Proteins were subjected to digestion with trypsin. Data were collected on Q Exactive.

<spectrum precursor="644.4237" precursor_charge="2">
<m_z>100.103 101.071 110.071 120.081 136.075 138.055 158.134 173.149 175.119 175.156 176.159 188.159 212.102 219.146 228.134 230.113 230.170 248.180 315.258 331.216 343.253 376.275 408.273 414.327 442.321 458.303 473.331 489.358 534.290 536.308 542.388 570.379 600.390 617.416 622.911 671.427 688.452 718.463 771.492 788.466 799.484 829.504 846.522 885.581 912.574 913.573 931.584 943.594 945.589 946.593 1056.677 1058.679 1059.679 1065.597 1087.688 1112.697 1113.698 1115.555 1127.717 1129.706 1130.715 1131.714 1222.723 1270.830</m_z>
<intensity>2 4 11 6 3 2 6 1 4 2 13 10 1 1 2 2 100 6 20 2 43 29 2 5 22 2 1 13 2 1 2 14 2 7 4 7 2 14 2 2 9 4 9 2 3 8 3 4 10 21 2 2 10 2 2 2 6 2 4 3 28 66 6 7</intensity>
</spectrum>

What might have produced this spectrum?
(tmt)-LVQTQLK(tmt) (99%)

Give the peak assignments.
101.071: Q immonium, 230.170: intact tag, 315.258: a(1)+, 343.253: b(1)+, 376.275: y(1)+, 414.327: a(2)+, 442.321: b(2)+, 489.358: y(2)+, 542.388: a(3)+, 570.379: b(3)+, 600.390: y(3)-NH3+, 617.416: y(3)+, 671.427: b(4)+, 718.463: y(4)+, 771.492: a(5)+, 799.484: b(5)+, 846.522: y(5)+, 912.574: b(6)+, 945.589: y(6)+

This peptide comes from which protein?
Phosphatidylinositol-3-phosphatase SAC1 (NEMVEDRAFT_v1g118891, A7SHY2), residues 581 to 587.

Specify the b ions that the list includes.
b1, b2, b3, b4, b5 and b6.

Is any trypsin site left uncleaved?
Missed cleavages: none.